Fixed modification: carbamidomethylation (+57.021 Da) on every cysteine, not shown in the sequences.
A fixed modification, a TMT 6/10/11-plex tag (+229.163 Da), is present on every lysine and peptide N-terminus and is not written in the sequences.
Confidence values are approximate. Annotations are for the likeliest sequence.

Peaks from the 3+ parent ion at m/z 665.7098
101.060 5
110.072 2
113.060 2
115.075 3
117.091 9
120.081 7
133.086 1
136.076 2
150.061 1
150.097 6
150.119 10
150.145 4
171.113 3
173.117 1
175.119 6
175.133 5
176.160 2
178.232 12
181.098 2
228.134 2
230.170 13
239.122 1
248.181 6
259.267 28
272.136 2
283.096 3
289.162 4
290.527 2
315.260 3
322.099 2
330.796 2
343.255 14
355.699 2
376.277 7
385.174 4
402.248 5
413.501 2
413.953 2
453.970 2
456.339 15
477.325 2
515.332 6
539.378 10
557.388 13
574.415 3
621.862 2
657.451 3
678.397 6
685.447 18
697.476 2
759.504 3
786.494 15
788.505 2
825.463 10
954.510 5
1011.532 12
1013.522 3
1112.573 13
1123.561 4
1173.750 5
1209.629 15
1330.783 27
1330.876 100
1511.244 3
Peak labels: 685.447 = b4, 456.339 = b2, 1209.629 = y10, 786.494 = b5, 343.255 = b1, 1112.573 = y9, 230.170 = cleaved tag, 557.388 = b3, 1011.532 = y8, 825.463 = y6, 539.378 = b3-H2O, 120.081 = immonium F, 678.397 = y5, 175.119 = y1, 515.332 = y4, 954.510 = y7, 402.248 = y3, 289.162 = y2, 385.174 = internal PTGE, 657.451 = a4, 315.260 = a1, 136.076 = immonium Y, 272.136 = y2-NH3
Sequence: ILTQTPTGEFYIINR, 0.99
Elemental formula: C89[13C]4H148N21[15N]O26
Theoretical neutral mass: 1994.1040 Da
Precursor error: +1.8 ppm
Share of listed intensity explained: 42%
Backbone bonds with an ion: 14 of 14
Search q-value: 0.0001
Neutral mass: 1994.108 Da
Order not shown by the fragments: none

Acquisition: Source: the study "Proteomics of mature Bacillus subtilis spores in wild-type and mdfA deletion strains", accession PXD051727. The analysed material came from Bacillus subtilis PY79. Sample details: strain: PY79; material: mature spores; extract: high pH reversed-phase peptide fraction; fraction: 6. Proteins were proteolysed with trypsin. Data were collected on Orbitrap Fusion.